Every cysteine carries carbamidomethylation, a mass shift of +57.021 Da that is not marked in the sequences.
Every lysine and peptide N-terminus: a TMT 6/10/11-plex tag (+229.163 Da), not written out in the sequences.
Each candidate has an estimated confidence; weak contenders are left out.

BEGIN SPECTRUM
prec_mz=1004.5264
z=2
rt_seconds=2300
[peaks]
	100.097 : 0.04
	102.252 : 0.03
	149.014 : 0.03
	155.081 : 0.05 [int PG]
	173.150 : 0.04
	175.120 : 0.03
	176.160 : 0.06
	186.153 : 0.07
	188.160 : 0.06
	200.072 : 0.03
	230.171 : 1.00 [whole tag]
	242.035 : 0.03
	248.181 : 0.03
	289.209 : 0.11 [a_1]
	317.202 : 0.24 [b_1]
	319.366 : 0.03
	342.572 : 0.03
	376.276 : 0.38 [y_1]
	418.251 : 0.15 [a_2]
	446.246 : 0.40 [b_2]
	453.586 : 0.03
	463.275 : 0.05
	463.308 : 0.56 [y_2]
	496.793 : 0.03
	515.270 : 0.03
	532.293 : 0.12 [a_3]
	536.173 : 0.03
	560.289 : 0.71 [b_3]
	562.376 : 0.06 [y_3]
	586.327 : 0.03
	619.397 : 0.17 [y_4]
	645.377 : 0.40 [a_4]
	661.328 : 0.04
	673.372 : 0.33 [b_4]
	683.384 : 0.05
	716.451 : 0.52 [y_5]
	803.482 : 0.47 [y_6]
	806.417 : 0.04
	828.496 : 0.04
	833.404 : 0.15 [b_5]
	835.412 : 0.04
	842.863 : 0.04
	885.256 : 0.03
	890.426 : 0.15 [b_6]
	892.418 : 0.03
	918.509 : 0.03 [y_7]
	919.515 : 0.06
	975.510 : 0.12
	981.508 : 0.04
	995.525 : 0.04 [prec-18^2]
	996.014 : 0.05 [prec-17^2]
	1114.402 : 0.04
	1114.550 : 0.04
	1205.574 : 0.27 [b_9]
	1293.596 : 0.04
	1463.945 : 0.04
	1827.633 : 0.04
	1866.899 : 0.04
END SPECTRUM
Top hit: SENICGLSDSPGVSK
ID confidence: confident
Elemental formula: C78[13C]8H144N20[15N]2O30S
Theoretical neutral mass: 2007.0349 Da
Precursor error: +1.7 ppm
Explained intensity: 81%
Bond coverage: 13 of 14
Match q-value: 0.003
From protein: Myosin-binding protein C, fast-type (Mybpc2, Q5XKE0)
Position in protein: 1003-1017
Protein's organism: Mus musculus
Neutral mass: 2007.038 Da
Order taken from the database: L7-S8

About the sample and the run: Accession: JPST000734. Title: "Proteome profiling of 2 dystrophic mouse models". The sample under study is from Mus musculus. Conditions of this sample: strain: C57BL/6 background; material: tibialis anterior muscle; health: mixed: healthy and Duchenne muscular dystrophy models; time: 80 weeks of age; multiplexed genotypes: wild type, mdx, mdx52 (3 mice each); fraction: IEF fraction 34. Enzyme: trypsin. Instrument = Q Exactive; fragmentation = HCD.